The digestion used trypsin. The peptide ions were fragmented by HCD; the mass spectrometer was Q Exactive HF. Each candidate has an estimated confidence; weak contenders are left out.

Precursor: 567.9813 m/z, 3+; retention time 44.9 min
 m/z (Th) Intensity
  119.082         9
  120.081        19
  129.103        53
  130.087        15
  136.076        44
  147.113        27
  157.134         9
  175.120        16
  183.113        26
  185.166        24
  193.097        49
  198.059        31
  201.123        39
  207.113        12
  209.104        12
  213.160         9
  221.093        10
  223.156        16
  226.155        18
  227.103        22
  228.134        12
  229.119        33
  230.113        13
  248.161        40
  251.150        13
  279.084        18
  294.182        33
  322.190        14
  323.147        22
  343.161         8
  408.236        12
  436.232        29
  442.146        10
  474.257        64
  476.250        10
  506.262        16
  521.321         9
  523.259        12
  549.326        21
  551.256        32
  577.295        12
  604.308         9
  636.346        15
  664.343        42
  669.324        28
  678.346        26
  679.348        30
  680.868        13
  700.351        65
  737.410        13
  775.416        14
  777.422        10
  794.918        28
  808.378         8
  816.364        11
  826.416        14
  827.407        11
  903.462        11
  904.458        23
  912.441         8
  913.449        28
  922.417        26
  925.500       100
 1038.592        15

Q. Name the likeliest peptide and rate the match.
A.
1. LDLNAHIPKPEPETK, probability 0.90

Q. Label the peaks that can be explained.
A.
- y8, 925.500
- y6, 700.351
- y4, 474.257
- y1-18, 129.103
- b6, 664.343
- y2, 248.161
- a2, 201.123
- b2, 229.119
- int LNAH, 436.232
- y14^2, 794.918
- y1, 147.113
- int NAH, 323.147
- y9, 1038.592
- a6, 636.346
- y1-17, 130.087
- int AHI, 322.190
- y13^2, 737.410
- y12^2, 680.868
- b7, 777.422
- int DLN, 343.161
Likely also present: GYSFTTTAER, charge 2, m/z 566.77; its peaks: y1 175.120, b2 221.093, y4 476.250, y5 577.295, y6 678.346, y8 912.441